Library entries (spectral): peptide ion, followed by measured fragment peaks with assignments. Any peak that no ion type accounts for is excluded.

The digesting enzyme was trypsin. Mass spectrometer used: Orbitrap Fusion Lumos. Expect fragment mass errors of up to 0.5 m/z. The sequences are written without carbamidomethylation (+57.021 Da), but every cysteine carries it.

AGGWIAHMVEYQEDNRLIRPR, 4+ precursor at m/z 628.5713
159.14	5	immonium W
372.25	9	b4+
463.07	11	y7++
485.40	5	b5+
487.50	9	y11+++
607.32	13	y14+++
624.36	11	p-H2O++++
649.03	7	y10++
652.70	23	y15+++
676.80	100	y16+++
693.52	4	b7+
730.60	15	y11++
844.71	36	y13++
900.95	14	y14-H2O++
910.21	40	y14++
924.49	4	y7+
978.73	18	y15++
1013.82	16	y16++
1052.53	6	b10+
1070.77	4	y17++
Match confidence: confident

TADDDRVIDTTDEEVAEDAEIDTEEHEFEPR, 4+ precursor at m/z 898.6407
201.18	7	y3++
272.22	35	y2+
387.26	9	b7++
401.28	7	y3+
548.37	13	y4+
587.35	9	y9++
645.07	23	y10++
660.03	17	b12++
677.46	19	y5+
701.32	16	y11++
724.58	13	b13++
766.13	19	y12++
773.49	24	b7+
789.02	14	b14++
801.55	40	y13++
814.39	27	y6+
850.13	8	y14-H2O++
886.42	49	b8+
914.66	22	y15-H2O++
923.62	49	y15++
943.45	28	y7+
959.16	93	y16++
1001.55	44	b9+
1008.72	28	y17++
1031.46	8	b19++
1072.51	33	y8+
1084.59	12	b10-H2O+
1102.55	30	b10+
1173.56	44	y9+
1195.33	9	y20++
1203.67	23	b11+
1288.59	100	y10+
1318.67	43	b12+
1401.68	60	y11+
1447.66	26	b13+
1530.75	21	y12+
1548.71	8	a14+
1576.72	49	b14+
1601.79	16	y13+
1716.90	12	y14+
Match confidence: confident

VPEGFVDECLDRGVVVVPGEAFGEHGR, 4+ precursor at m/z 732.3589
529.12	17	y10++
530.70	53	b5+
555.41	8	y5+
702.75	15	y6+
744.45	3	b7+
773.85	32	y7+
837.12	47	b15++
873.55	8	b8+
886.63	28	b16++
902.65	10	y8+
942.65	4	y9-NH3+
959.63	27	y9+
1038.65	5	y10-H2O+
1056.66	100	y10+
1092.47	3	y20++
1149.86	7	y21++
1155.68	7	y11+
1474.74	5	b13+
1573.78	8	b14+
1771.89	8	b16+
1870.94	6	b17+
Match confidence: confident

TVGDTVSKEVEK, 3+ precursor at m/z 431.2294
173.10	72	a2+
201.15	11	b2+
276.11	8	y2+
345.18	8	a4+
355.19	9	b4-H2O+
360.19	8	y6++
373.26	10	b4+
409.95	11	y7++
460.35	33	y8++
474.29	6	b5+
486.30	19	y4-H2O+
504.36	13	y4+
517.65	13	y9++
537.39	20	y10-H2O++
546.46	100	y10++
573.32	21	b6+ or b11++
595.70	19	y11++
632.44	9	y5+
660.37	8	b7+
719.43	81	y6+
818.49	28	y7+
919.61	12	y8+
1091.60	7	y10+
Match confidence: confident